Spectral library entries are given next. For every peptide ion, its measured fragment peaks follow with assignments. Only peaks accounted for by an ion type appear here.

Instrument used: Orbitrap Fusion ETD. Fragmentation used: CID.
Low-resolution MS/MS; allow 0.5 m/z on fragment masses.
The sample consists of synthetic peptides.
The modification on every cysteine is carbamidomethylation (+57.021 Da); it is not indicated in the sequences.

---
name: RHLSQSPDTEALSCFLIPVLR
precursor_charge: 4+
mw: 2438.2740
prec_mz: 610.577
mz: [242.72, 484.32, 485.32, 576.35, 577.64, 597.41, 598.50, 615.29, 653.03, 668.52, 710.54, 711.62, 792.07, 806.55, 857.56, 858.60, 865.62, 922.20, 978.76]
intensity: [11, 90, 24, 4, 10, 27, 11, 14, 91, 10, 12, 6, 19, 3, 6, 3, 57, 100, 22]
annotation: ["y4++", "y4+", "y4+ isotope", "b10++", "b15+++", "y5+", "y5+ isotope", "b16+++", "b17+++", "b12++", "y6+", "y6+ isotope", "b14++", "b7+", "y7+", "y7+ isotope", "b15++", "b16++", "b17++"]
Conf.: 0.99

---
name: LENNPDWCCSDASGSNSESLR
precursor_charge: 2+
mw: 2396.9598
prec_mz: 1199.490
mz: [471.25, 591.21, 683.34, 705.40, 792.29, 849.37, 852.35, 858.40, 869.35, 936.40, 964.46, 1007.49, 1008.59, 1012.50, 1021.66, 1029.48, 1122.44, 1209.55, 1369.56, 1370.57, 1391.46, 1462.54, 1512.56, 1529.60, 1530.61, 1549.61, 1715.72, 1716.81, 1830.61, 1927.62]
intensity: [20, 13, 23, 15, 29, 62, 36, 13, 15, 74, 100, 66, 14, 28, 26, 17, 26, 26, 66, 21, 26, 18, 17, 97, 23, 16, 77, 15, 15, 69]
annotation: ["b4+", "y5+", "b6+", "y6+", "y7+", "y8+", "b7-NH3+", "y15++", "b7+", "y9+", "y17++", "y10+", "y10+ isotope", "b8-NH3+ or y18-H2O++", "y18++", "b8+", "y11+", "y12+", "y13+", "y13+ isotope", "b11+", "b12+", "y14-NH3+", "y14+", "y14+ isotope", "b13+", "y15+", "y15+ isotope", "y16+", "y17+"]
Conf.: 0.99

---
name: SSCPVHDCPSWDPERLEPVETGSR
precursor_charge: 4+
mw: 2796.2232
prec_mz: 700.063
mz: [549.31, 564.45, 648.35, 668.41, 685.50, 714.85, 745.35, 821.97, 836.12, 875.45, 879.67, 943.33]
intensity: [12, 12, 21, 17, 100, 12, 16, 84, 28, 74, 14, 12]
annotation: ["y5+", "b10++", "y6+", "b6+", "y12++", "b12++", "y7+", "y21+++", "y14++", "y22+++ or b23+++", "y15++", "b8+"]
Conf.: 0.99

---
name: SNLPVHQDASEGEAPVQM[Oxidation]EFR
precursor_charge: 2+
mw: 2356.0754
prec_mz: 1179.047
mz: [648.39, 726.41, 776.42, 891.56, 892.46, 922.47, 962.50, 963.52, 993.50, 994.52, 1022.29, 1031.50, 1049.44, 1078.73, 1122.51, 1160.68, 1308.63, 1364.63, 1365.60, 1395.63, 1396.60, 1435.64, 1436.60, 1466.61, 1467.64, 1581.71, 1582.73, 1631.77, 1632.75, 1692.71, 1693.74, 1709.71, 1710.71, 1846.83, 1847.74]
intensity: [19, 8, 17, 44, 30, 69, 19, 9, 45, 21, 100, 7, 10, 30, 13, 12, 12, 43, 28, 22, 17, 63, 37, 32, 26, 26, 21, 14, 12, 12, 8, 15, 16, 9, 9]
annotation: ["b6+", "y5+", "b7+", "b8+", "b8+ isotope", "y7+", "b9+", "b9+ isotope", "y8+", "y8+ isotope", "y18++", "b10-H2O+", "b10+", "y19++", "y9+", "b11-H2O+", "y11+", "b13+", "b13+ isotope", "y12+", "y12+ isotope", "b14+", "b14+ isotope", "y13+", "y13+ isotope", "y14+", "y14+ isotope", "b16+", "b16+ isotope", "y15-NH3+", "y15-NH3+ isotope", "y15+", "y15+ isotope", "y16+", "y16+ isotope"]
Conf.: 0.99

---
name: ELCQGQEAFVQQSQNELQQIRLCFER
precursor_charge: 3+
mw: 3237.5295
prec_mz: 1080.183
mz: [385.10, 440.92, 561.44, 570.27, 625.54, 698.34, 746.62, 803.57, 827.38, 828.40, 867.70, 898.36, 911.26, 975.19, 999.95, 1039.31, 1045.40, 1088.85, 1144.53, 1162.43, 1197.92, 1262.42, 1326.47, 1354.97, 1419.03, 1499.10]
intensity: [7, 14, 9, 11, 12, 7, 6, 14, 21, 11, 10, 17, 47, 38, 95, 100, 12, 17, 9, 97, 80, 65, 23, 75, 33, 13]
annotation: ["b3-H2O+", "y6++", "y8++", "b5-H2O+", "y9++", "b6-H2O+", "y11++", "y12++", "b7-H2O+", "b7-H2O+ isotope", "y13++", "b8-H2O+", "y14++", "y15++", "y24+++", "y16++", "b9-H2O+", "y17++", "b10-H2O+", "b10+ or y18++", "y19++", "y20++", "y21++", "y22++", "y23++", "y24++"]
Conf.: 0.99

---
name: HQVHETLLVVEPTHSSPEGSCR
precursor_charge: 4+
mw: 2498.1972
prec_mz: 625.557
mz: [366.83, 423.22, 479.15, 480.00, 502.28, 529.29, 579.06, 607.69, 608.38, 609.44, 643.51, 663.50, 672.51, 705.34, 706.34, 722.06, 771.58, 792.29, 828.11, 845.46, 846.47, 879.40, 884.69, 935.19, 958.48, 959.45]
intensity: [18, 29, 5, 86, 4, 44, 19, 32, 42, 6, 15, 26, 22, 13, 5, 100, 77, 5, 52, 11, 6, 6, 11, 5, 6, 4]
annotation: ["b6++", "b7++", "y4+", "b8++", "b4+", "b9++", "b10++", "y11++", "y5+", "y5+ isotope", "b11++", "y12-H2O++", "y12++", "y6+", "y6+ isotope", "y13++", "y14++", "y7+", "y15++", "b7+", "b7+ isotope", "y8+", "y16++", "y17++", "b8+", "b8+ isotope"]
Conf.: 0.99